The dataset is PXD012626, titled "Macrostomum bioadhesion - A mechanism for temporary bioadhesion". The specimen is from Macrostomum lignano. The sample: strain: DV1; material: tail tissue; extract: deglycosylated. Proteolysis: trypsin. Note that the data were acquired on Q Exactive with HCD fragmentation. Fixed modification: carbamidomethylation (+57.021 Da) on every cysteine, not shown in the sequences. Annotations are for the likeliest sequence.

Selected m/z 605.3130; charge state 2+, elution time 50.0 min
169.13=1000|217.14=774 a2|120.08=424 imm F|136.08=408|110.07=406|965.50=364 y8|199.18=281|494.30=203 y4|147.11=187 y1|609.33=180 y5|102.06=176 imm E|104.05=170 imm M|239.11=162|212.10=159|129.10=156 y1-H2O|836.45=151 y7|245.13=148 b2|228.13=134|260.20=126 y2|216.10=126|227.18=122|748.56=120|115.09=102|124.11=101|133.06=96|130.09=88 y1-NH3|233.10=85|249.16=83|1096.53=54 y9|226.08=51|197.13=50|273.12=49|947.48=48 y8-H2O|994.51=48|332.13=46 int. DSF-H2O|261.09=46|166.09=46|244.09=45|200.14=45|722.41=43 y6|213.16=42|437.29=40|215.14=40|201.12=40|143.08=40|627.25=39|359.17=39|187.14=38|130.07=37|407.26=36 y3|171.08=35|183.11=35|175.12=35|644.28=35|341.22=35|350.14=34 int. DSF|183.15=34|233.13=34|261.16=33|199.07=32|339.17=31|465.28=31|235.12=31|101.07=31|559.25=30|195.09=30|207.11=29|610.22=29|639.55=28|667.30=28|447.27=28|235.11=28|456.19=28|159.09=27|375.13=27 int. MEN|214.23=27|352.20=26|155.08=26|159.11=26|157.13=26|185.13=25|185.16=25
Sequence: LMENIDSFLK
Confidence in the match: very strong
Other contenders: none close
Chemical formula: C54H88N12O17S; Theoretical neutral mass: 1208.6111 Da; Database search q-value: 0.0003; Order taken from the database: none